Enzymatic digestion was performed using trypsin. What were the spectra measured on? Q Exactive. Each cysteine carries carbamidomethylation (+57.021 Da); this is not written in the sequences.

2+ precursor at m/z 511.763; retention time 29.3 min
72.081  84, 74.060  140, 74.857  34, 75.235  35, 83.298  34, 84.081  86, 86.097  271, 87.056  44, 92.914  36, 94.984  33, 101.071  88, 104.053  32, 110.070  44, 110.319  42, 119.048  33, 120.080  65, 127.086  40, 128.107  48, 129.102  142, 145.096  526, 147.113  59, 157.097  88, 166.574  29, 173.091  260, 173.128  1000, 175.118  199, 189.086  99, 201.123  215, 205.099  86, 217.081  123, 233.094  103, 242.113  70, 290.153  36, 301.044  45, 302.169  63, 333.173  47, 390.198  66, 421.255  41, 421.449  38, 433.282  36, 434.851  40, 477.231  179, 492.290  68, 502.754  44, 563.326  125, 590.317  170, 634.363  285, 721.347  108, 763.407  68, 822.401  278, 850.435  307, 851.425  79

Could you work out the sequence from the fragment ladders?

The precursor has m/z 511.763 and charge 2+, which gives a neutral mass of 1021.511 Da.

From the C-terminus, the y series, with water plus one proton (19.018) as its origin:
y1 147.113: +128.095 = K
y ion 333.173: +186.060 = a gap that could be W, or A + D, or E + G
y ion 390.198: +57.025 = G
y ion 477.231: +87.033 = S
y ion 590.317: +113.086 = L/I
y ion 721.347: +131.030 = M
y ion 822.401: +101.054 = T
MH+ minus the last y ion: 200.12 = a gap that could be L/I + S, or T + V

b series, read from the N-terminus, beginning at a proton (1.007):
b2 201.123: +200.116 = a gap that could be L/I + S, or T + V
b3 302.169: +101.046 = T

Result: <200.116>TMLSG<186.060>K, incomplete where a mass is shown. L = Leu or Ile.

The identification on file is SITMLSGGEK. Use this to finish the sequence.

200.116 Da is SI, whose residues add up to 200.116.
186.060 Da is GE, whose residues add up to 186.064.
Total: 1021.511 Da calculated, 1021.511 Da from the precursor.

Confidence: highly likely
Labelled peaks: 147.113 -> y1, 333.173 -> y3, 390.198 -> y4, 477.231 -> y5, 590.317 -> y6, 721.347 -> y7, 822.401 -> y8, 201.123 -> b2, 302.169 -> b3, 129.102 -> y1-H2O, 173.128 -> a2, 502.754 -> parent-H2O 2+, 205.099 -> TM-CO internal, 233.094 -> TM internal, 74.060 -> imm. T, 84.081 -> imm. K-NH3, 86.097 -> imm. L/I, 104.053 -> imm. M